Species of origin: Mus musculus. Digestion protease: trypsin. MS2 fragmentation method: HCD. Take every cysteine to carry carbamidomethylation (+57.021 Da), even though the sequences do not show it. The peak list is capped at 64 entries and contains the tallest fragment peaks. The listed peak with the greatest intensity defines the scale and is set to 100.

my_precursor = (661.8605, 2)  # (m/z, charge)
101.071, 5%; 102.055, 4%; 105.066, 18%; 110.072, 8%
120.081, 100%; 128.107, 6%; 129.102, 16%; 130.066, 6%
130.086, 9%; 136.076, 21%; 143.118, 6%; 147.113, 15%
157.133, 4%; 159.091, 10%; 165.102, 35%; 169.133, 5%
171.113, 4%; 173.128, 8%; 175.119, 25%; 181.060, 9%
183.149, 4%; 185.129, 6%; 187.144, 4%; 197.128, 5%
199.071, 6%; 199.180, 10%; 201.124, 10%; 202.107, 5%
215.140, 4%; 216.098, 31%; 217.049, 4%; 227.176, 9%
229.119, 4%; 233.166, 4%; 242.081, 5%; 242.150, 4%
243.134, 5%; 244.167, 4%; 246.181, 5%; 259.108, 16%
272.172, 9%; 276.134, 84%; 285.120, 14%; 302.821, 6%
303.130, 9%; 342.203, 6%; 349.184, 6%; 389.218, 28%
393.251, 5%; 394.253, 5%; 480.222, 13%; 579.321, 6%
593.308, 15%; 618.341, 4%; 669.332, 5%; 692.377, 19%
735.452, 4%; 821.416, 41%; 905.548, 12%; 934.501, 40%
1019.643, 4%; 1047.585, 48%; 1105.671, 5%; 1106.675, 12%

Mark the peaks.
- imm(F), 120.08
- b2, 276.13
- y9, 1047.59
- y7, 821.42
- y8, 934.50
- b3, 389.22
- y1, 175.12
- y6, 692.38
- b2-NH3, 259.11
- y5, 593.31
- y4, 480.22
- LI-CO internal, 199.18
- EV-CO internal, 201.12
- LI internal, 227.18
- y3, 349.18
- IEV internal, 342.20
- y10-H2O++, 579.32
- IE internal, 243.13
- imm(Q), 101.07
- IE-CO internal, 215.14
- EV internal, 229.12
- QL internal, 242.15
- imm(E), 102.06

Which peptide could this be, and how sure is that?
FQLIEVLMSSR (confident, 99%)

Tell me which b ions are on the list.
b2 and b3.